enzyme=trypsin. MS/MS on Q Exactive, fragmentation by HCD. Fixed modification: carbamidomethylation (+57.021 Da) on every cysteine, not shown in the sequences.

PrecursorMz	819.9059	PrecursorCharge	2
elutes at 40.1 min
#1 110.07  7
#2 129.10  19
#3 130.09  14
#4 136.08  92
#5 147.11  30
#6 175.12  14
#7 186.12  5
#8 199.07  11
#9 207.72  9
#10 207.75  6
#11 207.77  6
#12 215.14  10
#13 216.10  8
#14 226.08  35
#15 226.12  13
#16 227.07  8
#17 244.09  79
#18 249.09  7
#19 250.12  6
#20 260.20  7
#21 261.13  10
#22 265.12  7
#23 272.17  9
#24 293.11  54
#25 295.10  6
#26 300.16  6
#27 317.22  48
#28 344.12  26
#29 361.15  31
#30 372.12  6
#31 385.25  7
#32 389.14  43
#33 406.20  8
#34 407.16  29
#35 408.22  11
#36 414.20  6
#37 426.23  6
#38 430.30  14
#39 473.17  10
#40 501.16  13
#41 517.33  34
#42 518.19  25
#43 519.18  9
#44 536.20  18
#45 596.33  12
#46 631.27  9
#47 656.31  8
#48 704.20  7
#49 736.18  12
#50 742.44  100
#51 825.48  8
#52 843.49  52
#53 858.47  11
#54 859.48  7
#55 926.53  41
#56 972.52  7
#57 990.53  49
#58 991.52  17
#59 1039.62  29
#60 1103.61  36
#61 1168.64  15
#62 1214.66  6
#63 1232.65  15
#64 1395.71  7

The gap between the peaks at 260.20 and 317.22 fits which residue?
The spacing of 57.02 matches glycine (G), whose residue mass is 57.02.

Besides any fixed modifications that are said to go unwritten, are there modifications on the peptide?
Yes. The peptide carries the following: oxidation on M6.

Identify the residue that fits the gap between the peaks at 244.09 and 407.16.
Measured gap 163.07 versus residue mass 163.06: a match to tyrosine (Y).

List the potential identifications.
- ENYEIM(+15.99)TPQSIGLK (prob. 99%)

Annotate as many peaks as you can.
129.10 [y1-18], 130.09 [y1-17], 136.08 [imm(Y)], 147.11 [y1], 216.10 [a2], 226.08 [b2-18], 226.12 [int. PQ], 227.07 [b2-17], 244.09 [b2], 249.09 [int. M(+15.99)T], 260.20 [y2], 261.13 [int. IM(+15.99)], 265.12 [int. YE-28], 293.11 [int. YE], 317.22 [y3], 389.14 [b3-18], 406.20 [int. YEI], 407.16 [b3], 414.20 [int. TPQS], 426.23 [int. PQSI], 430.30 [y4], 517.33 [y5], 518.19 [b4-18], 536.20 [b4], 596.33 [int. PQSIGL], 631.27 [b5-18], 742.44 [y7], 825.48 [y8-18], 843.49 [y8], 926.53 [y9-64], 972.52 [y9-18], 990.53 [y9], 1039.62 [y10-64], 1103.61 [y10], 1232.65 [y11], 1395.71 [y12]